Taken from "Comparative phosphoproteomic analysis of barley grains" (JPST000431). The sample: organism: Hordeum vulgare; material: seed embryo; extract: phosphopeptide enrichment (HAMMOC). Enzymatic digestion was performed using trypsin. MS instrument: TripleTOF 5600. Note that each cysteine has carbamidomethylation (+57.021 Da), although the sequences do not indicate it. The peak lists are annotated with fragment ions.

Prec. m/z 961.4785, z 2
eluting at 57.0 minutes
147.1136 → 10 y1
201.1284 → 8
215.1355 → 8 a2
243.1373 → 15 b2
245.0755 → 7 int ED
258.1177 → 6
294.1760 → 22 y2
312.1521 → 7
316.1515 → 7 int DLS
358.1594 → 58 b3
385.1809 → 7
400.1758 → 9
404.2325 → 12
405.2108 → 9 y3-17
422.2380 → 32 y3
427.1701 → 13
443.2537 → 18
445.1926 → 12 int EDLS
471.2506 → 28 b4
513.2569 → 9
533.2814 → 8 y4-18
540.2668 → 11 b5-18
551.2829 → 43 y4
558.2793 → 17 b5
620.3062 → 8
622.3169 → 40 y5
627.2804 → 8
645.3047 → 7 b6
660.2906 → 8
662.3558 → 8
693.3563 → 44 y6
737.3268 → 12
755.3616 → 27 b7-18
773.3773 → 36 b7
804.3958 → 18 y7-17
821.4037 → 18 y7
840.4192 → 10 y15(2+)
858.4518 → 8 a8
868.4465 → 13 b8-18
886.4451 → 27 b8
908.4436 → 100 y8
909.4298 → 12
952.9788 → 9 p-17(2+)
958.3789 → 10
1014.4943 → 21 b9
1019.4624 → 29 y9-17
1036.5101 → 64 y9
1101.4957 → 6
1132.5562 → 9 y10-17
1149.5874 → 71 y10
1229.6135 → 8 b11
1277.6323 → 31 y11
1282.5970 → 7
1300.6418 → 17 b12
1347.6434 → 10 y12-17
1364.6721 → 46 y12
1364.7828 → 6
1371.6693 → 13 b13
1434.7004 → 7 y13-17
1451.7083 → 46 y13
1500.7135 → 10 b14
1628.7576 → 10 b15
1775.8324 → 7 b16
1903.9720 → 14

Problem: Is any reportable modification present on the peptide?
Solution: No, there is none to report.

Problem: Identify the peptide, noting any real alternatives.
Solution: IEDLSSQLQSQAAEQFK
Certainty: 99%

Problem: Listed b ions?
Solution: b2, b3, b4, b5, b6, b7, b8, b9, b11, b12, b13, b14, b15 and b16.

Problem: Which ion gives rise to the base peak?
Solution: The annotation at m/z 908.4436 is y8, which stands for the last 8 residues (SQAAEQFK), charge 1+.